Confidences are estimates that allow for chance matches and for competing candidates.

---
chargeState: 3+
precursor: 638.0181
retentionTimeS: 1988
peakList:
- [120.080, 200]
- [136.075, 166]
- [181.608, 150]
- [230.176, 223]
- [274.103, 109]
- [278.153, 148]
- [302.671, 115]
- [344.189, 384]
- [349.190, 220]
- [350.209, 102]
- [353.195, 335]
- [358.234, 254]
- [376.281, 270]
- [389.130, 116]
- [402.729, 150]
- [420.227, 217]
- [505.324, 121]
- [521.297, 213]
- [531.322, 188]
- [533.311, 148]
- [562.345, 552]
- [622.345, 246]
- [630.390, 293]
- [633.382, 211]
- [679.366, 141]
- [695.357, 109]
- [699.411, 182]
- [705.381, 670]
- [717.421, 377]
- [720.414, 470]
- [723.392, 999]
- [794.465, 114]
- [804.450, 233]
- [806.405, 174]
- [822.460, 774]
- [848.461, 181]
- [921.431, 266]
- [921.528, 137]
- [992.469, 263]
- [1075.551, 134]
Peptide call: (+229.16)-VAMVSMTGSVSAGEK(+229.16)
Match confidence: 0.99
PTMs: a TMT 6/10/11-plex tag on the N-terminus and a TMT 6/10/11-plex tag on K15
Formula: C75[13C]8H144N18[15N]2O26S2
Precursor mass error: +5.9 ppm
Bond coverage: 9 of 14
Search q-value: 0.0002
Source protein: Lactaldehyde dehydrogenase (aldA, P25553)
Position in protein: 222-236
Organism: Escherichia coli
Neutral mass: 1911.032 Da
Order not shown by the fragments: V1-M3, T7-V10
Ions assigned:
mz,ion
376.281,y1+
505.324,y2+
531.322,b3+
562.345,y3+
630.390,b4+
633.382,y4+
699.411,b5-H2O+
717.421,b5+
720.414,y5+
848.461,b6+
1075.551,b9-H2O+

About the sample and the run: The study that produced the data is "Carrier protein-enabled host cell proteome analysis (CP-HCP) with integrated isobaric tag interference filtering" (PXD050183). The sample derives from Escherichia coli. The study tests how a high-abundance recombinant protein (BSA) interferes with quantification of E. coli host cell proteins in TMT-multiplexed carrier-proteome experiments. It compares MS2 and MS3 (SPS with real-time search) acquisition methods and introduces an interference detection channel to flag co-isolation and co-fragmentation. Experimental condition: strain: DH5-alpha; material: cell lysate digest; medium: LB broth. Protease used: trypsin. MS instrument: Orbitrap Fusion | fragmentation: HCD.